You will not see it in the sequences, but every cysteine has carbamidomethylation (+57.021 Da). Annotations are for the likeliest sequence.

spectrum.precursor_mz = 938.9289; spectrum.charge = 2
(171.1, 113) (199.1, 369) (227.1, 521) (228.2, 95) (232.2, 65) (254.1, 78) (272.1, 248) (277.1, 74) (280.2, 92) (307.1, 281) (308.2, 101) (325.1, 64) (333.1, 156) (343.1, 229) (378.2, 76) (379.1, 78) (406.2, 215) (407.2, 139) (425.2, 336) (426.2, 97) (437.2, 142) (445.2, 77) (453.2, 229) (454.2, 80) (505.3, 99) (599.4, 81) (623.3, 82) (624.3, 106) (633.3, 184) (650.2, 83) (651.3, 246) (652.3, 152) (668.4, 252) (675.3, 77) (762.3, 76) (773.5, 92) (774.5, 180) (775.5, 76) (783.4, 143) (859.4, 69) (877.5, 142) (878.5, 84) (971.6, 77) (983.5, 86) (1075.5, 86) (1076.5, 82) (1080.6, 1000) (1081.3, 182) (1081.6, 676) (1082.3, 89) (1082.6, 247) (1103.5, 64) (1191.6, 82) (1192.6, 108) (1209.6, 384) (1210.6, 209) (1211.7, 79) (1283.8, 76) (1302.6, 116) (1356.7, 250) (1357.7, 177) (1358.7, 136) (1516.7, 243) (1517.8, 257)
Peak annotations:
307.1: y2 +CK
406.2: y3 +V
505.3: y4 +V
668.4: y5 +Y
783.4: y6 +D
983.5: y8 +SL
1080.6: y9 +P
1209.6: y10 +E
1356.7: y11 +F
1516.7: y12 +C
1192.6: y10-NH3
171.1: b2-H2O
272.1: b3-H2O
343.1: b4-H2O
333.1: a4
651.3: y5-NH3 or b6-NH3
1191.6: y10-H2O or b11-H2O
1210.6: y10 13C
1357.7: y11 13C
1517.8: y12 13C
Match: STTACFEPSLDYVVCK
Conf.: firm
Mods: only the fixed ones
Theoretical neutral mass: 1875.8383 Da
Error: +2.6 ppm
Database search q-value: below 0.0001
Organism: Nitrosopumilus maritimus
Order not shown by the fragments: S1-A4, S9-L10, C15-K16

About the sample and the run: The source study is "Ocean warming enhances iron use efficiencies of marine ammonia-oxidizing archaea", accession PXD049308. Species sampled: Nitrosopumilus maritimus SCM1. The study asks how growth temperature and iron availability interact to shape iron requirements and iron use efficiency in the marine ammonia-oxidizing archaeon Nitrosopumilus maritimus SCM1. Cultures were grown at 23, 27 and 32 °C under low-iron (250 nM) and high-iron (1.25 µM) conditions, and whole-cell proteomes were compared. Sample conditions: strain: SCM1; material: whole cells; medium: trace metal clean medium with 1 mM ammonia. Proteolysis was carried out with trypsin. These spectra were measured on Orbitrap Fusion. Fragment tolerance: 0.5 m/z.